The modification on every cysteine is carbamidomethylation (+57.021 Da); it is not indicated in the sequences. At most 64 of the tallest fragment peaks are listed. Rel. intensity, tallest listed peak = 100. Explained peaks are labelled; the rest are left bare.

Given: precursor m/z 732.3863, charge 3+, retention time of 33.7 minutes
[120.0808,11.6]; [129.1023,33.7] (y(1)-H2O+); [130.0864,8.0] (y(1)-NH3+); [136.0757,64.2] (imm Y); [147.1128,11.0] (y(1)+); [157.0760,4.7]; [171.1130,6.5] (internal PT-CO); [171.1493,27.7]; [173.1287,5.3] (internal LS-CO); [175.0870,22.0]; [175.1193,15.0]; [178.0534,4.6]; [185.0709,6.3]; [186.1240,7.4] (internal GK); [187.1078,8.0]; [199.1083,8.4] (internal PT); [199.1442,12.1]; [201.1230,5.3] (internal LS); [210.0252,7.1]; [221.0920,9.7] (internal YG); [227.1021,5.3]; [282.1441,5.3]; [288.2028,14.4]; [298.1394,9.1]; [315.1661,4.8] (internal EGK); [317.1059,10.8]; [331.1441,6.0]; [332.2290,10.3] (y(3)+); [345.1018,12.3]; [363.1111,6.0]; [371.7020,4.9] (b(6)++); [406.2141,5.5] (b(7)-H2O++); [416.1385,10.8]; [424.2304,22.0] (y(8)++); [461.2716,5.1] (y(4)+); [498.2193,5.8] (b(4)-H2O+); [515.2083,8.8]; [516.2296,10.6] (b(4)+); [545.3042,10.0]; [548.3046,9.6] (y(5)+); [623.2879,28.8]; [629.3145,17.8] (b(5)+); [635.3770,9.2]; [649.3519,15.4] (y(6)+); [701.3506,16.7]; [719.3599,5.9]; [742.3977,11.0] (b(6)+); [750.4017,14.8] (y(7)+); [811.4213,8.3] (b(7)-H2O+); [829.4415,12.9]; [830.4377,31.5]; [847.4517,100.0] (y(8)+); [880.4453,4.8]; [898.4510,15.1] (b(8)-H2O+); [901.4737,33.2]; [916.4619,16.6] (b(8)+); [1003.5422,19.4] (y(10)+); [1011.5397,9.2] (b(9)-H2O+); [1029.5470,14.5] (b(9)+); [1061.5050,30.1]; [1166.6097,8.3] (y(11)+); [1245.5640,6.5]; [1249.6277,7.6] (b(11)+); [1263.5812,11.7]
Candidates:
1. KEEELLSSIYGVPTTSEGKK (99%)
Modifications: none
Mass error: +0.1 ppm
Matched intensity: 55%
Backbone bonds with an ion: 14 of 19
Organism: Homo sapiens
Neutral mass: 2194.137 Da
Order not shown by the fragments: K1-E4, G18-K19

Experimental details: The sample comes from Homo sapiens. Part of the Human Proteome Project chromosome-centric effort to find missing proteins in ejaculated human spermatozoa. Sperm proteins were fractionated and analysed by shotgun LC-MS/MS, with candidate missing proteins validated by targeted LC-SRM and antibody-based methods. Sample details: material: ejaculated spermatozoa. The digest was prepared with trypsin. Precursors were fragmented using HCD.